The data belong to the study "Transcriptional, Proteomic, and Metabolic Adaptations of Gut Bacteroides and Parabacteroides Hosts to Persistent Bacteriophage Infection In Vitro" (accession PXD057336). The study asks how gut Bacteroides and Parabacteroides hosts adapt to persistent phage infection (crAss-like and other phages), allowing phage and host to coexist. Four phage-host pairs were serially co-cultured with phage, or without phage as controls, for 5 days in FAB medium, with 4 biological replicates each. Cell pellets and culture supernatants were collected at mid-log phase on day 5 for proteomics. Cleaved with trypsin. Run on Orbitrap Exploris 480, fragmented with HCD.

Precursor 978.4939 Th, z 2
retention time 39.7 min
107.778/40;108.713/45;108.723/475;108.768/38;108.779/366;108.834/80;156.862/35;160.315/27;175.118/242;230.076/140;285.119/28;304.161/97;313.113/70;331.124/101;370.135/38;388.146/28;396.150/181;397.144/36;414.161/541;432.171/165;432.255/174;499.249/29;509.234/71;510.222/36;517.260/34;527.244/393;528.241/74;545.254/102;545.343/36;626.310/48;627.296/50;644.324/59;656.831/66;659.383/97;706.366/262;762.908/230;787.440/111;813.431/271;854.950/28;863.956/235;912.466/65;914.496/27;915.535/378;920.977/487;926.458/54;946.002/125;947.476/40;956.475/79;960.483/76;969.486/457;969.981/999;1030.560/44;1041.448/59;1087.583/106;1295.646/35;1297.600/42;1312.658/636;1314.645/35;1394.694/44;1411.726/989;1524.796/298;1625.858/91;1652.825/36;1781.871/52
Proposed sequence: DNTTIVN[-17.0265]GAGDKQNIKER - 70%; alternatively something unlisted - 30%
Measured neutral mass: 1954.973 Da
Ions assigned: 175.118 (y1+) | 230.076 (b2+) | 304.161 (y2+) | 313.113 (b3-H2O+) | 331.124 (b3+) | 414.161 (b4-H2O+) | 432.171 (b4+) | 432.255 (y3+) | 517.260 (a5+) | 527.244 (b5-H2O+) | 545.254 (b5+) | 545.343 (y4+) | 626.310 (b6-H2O+) | 627.296 (b6-NH3+) | 644.324 (b6+) | 656.831 (y12++) | 659.383 (y5+) | 706.366 (y13++) | 762.908 (y14++) | 787.440 (y6+) | 813.431 (y15++) | 854.950 (y16-H2O++) | 863.956 (y16++) | 912.466 (y17-NH3++) | 915.535 (y7+) | 920.977 (y17++) | 969.486 (p-H2O++) | 969.981 (p-NH3++) | 1030.560 (y8+) | 1041.448 (b11+) | 1087.583 (y9+) | 1297.600 (b13+) | 1312.658 (y12+) | 1394.694 (y13-NH3+) | 1411.726 (y13+) | 1524.796 (y14+) | 1625.858 (y15+) | 1652.825 (b16+) | 1781.871 (b17+)